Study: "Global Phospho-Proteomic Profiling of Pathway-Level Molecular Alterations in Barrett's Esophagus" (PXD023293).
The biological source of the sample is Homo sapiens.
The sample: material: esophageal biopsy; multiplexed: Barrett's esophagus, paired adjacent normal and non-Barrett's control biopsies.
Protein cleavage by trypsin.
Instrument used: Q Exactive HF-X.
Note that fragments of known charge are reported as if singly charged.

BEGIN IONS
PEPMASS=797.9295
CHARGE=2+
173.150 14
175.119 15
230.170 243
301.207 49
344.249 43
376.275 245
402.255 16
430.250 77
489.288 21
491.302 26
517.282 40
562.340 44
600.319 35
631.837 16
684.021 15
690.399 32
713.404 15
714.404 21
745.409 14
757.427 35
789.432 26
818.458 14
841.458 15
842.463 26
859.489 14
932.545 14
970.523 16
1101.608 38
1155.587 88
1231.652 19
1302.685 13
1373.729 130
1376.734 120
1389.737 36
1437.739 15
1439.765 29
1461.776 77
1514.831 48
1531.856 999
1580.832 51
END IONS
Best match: (+229.16)-AESM(+15.99)LQQADK(+229.16)
Certainty: 0.99
Formula: C61[13C]8H117N15[15N]2O23S; Error: +0.4 ppm; Cleavages seen: 8 of 9; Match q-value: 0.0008; Species: Homo sapiens; Observed mass: 1593.844 Da; Stretches of unproven order: M4-L5
Labelled peaks: cleaved tag = 230.170 | b1 = 301.207 | y1 = 376.275 | a2 = 402.255 | b2 = 430.250 | a3 = 489.288 | y2 = 491.302 | b3 = 517.282 | y3 = 562.340 | b4-CH4SO = 600.319 | y4 = 690.399 | b5-CH4SO = 713.404 | y5 = 818.458 | b6-CH4SO = 841.458 | y8-CH4SO = 1101.608 | b9-CH4SO = 1155.587